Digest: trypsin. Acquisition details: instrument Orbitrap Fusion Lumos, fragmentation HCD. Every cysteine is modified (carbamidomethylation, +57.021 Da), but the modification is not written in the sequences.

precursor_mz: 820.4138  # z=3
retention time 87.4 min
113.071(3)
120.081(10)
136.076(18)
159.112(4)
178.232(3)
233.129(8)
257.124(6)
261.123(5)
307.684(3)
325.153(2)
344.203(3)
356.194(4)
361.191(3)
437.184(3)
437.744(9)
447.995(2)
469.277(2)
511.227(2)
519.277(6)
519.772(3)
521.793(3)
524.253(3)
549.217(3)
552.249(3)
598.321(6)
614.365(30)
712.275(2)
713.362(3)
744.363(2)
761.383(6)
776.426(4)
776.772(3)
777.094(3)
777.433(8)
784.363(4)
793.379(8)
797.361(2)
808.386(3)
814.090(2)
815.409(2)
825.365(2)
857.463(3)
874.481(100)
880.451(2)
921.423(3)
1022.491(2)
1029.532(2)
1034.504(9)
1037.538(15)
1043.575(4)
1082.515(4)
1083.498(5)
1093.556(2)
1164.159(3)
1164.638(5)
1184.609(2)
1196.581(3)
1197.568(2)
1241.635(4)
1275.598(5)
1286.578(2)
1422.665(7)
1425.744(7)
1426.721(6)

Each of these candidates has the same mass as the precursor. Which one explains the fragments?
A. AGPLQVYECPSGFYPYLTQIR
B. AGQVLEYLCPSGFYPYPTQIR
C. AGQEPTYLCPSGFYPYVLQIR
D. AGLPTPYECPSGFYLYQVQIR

AGQVLEYLCPSGFYPYPTQIR, listed as B. Number of matched b and y ions: 0 for A, 20 for B, 2 for C and 0 for D.

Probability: 99%
Peak assignments: immonium F at 120.081 | immonium Y at 136.076 | YP-CO internal at 233.129 | b3 at 257.124 | YP internal at 261.123 | y5^2 at 307.684 | b4 at 356.194 | YLC internal at 437.184 | y7^2 at 437.744 | b5 at 469.277 | y8^2 at 519.277 | PSGFY internal at 552.249 | b6 at 598.321 | y5 at 614.365 | y12^2 at 713.362 | b7-NH3 at 744.363 | b7 at 761.383 | y6 at 777.433 | y13-H2O^2 at 784.363 | y13^2 at 793.379 | y7-NH3 at 857.463 | b8 at 874.481 | b9 at 1034.504 | y8 at 1037.538 | y18-NH3^2 at 1093.556 | y9 at 1184.609 | y10 at 1241.635 | b12 at 1275.598 | b13 at 1422.665 | y12 at 1425.744